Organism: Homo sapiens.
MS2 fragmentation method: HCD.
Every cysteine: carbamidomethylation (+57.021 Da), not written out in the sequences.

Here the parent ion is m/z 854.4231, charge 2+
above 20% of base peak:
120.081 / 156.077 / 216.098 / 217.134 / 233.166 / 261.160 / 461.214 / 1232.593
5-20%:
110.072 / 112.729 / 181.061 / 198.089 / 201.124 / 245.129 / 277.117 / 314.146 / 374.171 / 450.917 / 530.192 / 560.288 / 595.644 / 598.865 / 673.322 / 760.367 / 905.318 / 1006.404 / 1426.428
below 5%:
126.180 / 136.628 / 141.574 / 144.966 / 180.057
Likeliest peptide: FLSQPFQ[+0.9840]VAEVFTGH - 98%
Modifications: deamidation on Q7
Elemental formula: C81H114N18O23
Error: +0.7 ppm
Matched intensity: 84%
Neutral mass: 1706.832 Da
Order not fixed by the main ion series: F1-L2, S3-Q4, P5-V8, A9-E10, T13-G14
What each peak is: 110.072 H immonium, 120.081 F immonium, 156.077 y1, 198.089 SQ-H2O internal, 201.124 LS internal, 216.098 SQ internal, 217.134 PF-CO internal, 233.166 a2, 245.129 PF internal, 261.160 b2, 277.117 FQ[+0.9840] internal, 314.146 y3, 374.171 PFQ[+0.9840] internal, 461.214 y4, 560.288 y5, 673.322 PFQ[+0.9840]VAE internal, 760.367 y7, 1232.593 y11